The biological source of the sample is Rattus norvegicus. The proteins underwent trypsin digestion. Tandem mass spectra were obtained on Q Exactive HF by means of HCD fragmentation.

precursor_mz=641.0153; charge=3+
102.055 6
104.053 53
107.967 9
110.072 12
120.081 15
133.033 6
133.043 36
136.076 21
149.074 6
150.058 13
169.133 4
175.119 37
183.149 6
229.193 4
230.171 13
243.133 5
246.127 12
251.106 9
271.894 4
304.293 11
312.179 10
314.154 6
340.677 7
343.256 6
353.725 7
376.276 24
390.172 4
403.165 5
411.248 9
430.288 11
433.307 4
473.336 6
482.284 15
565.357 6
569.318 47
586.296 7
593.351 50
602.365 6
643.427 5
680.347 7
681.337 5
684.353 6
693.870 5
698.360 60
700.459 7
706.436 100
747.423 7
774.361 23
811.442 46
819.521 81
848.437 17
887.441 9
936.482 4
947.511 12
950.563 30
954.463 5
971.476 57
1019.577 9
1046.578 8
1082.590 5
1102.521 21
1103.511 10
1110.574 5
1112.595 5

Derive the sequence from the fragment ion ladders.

For the precursor at m/z 641.0153 in charge state 3+, the neutral mass is 1920.024 Da.

Beginning at water plus a proton (19.018), read the y ions from the C-terminus:
y1 175.119: +156.101 = R
y2 312.179: +137.060 = H
y3 411.248: +99.069 = V
y4 482.284: +71.036 = A
y5 569.318: +87.034 = S
y6 698.360: +129.042 = E
y7 811.442: +113.082 = L/I
y8 971.476: +160.034 = C(+57.02)
y9 1102.521: +131.045 = M
Remaining mass between the last y ion and MH+: 818.51 = a gap (residues unknown)

b series (read from the N-terminus; start 1.007, a proton):
b1 343.256: +342.249 = L/I with the terminal +229.16
b2 430.288: +87.032 = S
b3 593.351: +163.063 = Y
b4 706.436: +113.085 = L/I
b5 819.521: +113.085 = L/I
b6 950.563: +131.042 = M

The match is the peptide (tmt)-LSYLLMC(cam)LESAVHR. Its calculated mass is 1920.016 Da. The mass differences alone cannot distinguish L from I.

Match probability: 0.99
Identified fragments: [(102.06, "Imm-E"), (104.05, "Imm-M"), (110.07, "Imm-H"), (133.04, "Imm-C(cam)"), (136.08, "Imm-Y"), (175.12, "y1"), (230.17, "tag ion"), (243.13, "internal LE"), (312.18, "y2"), (340.68, "y6-H2O++"), (343.26, "b1"), (403.17, "internal C(cam)LE"), (411.25, "y3"), (430.29, "b2"), (482.28, "y4"), (565.36, "a3"), (569.32, "y5"), (593.35, "b3"), (680.35, "y6-H2O"), (681.34, "y6-NH3"), (698.36, "y6"), (706.44, "b4"), (811.44, "y7"), (819.52, "b5"), (950.56, "b6"), (971.48, "y8"), (1102.52, "y9")]